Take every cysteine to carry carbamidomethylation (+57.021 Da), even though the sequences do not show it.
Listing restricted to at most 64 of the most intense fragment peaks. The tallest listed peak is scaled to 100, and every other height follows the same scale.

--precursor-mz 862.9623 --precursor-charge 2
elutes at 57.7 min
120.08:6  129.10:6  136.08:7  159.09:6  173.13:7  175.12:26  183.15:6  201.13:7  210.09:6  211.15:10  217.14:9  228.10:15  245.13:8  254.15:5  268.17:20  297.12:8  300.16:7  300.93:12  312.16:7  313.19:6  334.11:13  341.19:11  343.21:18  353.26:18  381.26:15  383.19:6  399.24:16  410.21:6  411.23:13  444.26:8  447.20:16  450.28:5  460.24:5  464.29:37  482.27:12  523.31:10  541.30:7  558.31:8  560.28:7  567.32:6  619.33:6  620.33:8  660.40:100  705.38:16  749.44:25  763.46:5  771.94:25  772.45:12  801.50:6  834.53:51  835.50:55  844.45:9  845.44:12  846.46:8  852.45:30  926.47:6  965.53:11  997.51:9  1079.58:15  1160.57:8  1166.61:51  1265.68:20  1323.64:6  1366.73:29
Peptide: GTSITVSNLFFNTPAR
Estimated confidence: 99%
Modified residues: none
Theoretical neutral mass: 1723.8893 Da
Backbone bonds with an ion: 11 of 15
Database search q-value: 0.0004
Protein: DNA mismatch repair protein MutL (mutL, A0AAW8R8T0)
Species: Carnobacterium divergens
Precursor neutral mass: 1723.910 Da
Stretches of unproven order: G1-I4, P14-A15
Explained peaks:
* 120.08 = immonium F
* 175.12 = y1
* 228.10 = b3-H2O
* 341.19 = b4-H2O
* 343.21 = y3
* 444.26 = y4
* 460.24 = b5
* 541.30 = b6-H2O
* 558.31 = y5
* 705.38 = y6
* 852.45 = y7
* 965.53 = y8
* 1079.58 = y9
* 1166.61 = y10
* 1265.68 = y11
* 1366.73 = y12

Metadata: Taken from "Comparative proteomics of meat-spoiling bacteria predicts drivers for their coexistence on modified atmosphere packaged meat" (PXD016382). Enzymatic digestion was performed using trypsin. Spectra were acquired by HCD fragmentation; the instrument was Q Exactive HF-X.